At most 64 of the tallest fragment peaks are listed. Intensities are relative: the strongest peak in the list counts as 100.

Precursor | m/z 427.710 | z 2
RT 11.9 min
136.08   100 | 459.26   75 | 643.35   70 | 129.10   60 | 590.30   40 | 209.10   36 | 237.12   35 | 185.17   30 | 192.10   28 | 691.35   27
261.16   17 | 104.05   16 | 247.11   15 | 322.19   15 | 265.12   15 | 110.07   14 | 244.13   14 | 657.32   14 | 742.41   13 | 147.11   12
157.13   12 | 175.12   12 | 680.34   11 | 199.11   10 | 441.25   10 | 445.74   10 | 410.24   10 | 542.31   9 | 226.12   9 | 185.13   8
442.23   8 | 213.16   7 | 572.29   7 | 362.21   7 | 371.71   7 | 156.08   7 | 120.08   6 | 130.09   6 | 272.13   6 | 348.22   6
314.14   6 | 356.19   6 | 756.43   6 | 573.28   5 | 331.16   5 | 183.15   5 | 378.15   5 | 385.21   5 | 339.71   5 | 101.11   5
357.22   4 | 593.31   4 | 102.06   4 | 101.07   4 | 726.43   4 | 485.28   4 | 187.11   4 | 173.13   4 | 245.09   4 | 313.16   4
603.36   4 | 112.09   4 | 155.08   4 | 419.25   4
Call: YTMPTNK
Confidence: high
Modified residues: none; Formula: C37H59N9O12S; Calculated mass: 853.4004 Da; Backbone bonds with an ion: 6 of 6; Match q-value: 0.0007; Measured neutral mass: 853.405 Da
Marked peaks: y1 147.11, y2 261.16, y3 362.21, y4 459.26, y5 590.30, y6 691.35, b2 265.12, y1-H2O 129.10, y1-NH3 130.09, y2-NH3 244.13, y4-H2O 441.25, y4-NH3 442.23, y5-H2O 572.29, b2-H2O 247.11, b3-H2O 378.15, a2 237.12, PT internal 199.11, PTN internal 313.16, imm(K) 101.11, imm(M) 104.05, imm(Y) 136.08

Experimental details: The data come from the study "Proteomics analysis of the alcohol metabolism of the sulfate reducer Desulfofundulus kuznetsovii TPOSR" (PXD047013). Material from Desulfofundulus sp. TPOSR was analysed. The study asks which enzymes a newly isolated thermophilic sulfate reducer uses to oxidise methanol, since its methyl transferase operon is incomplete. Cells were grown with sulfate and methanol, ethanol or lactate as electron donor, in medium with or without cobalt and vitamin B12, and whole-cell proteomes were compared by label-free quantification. Proteins were digested with trypsin. Which instrument and fragmentation? Orbitrap Exploris 480 and HCD.